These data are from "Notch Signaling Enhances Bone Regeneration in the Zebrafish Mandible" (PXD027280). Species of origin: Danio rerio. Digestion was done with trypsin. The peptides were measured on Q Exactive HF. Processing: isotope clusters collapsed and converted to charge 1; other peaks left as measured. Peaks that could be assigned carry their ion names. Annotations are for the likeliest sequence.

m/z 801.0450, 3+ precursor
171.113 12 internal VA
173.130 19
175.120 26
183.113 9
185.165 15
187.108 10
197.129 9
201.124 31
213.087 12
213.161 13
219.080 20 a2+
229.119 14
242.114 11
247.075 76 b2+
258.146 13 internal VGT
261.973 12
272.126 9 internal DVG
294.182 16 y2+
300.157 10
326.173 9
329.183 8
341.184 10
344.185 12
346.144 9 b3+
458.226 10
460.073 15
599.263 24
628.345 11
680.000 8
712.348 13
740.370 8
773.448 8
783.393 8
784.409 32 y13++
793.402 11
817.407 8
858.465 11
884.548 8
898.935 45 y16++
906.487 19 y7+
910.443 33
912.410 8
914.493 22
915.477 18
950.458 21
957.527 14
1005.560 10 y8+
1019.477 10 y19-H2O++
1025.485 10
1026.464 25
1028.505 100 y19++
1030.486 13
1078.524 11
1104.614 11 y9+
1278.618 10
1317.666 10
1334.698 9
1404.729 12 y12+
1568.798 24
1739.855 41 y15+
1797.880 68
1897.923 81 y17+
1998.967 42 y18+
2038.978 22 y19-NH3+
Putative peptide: MDVGTTGGDYANDVVARAQWFK (confidence 99%)
PTMs: none
Formula: C105H157N29O34S
Error: -1.5 ppm
Backbone bonds with an ion: 12 of 21
Protein match: Lysozyme g (lygl1, Q6DH80)
Measured neutral mass: 2400.113 Da
Order not shown by the fragments: M1-D2, G8-D9, A11-D13, A16-W20, F21-K22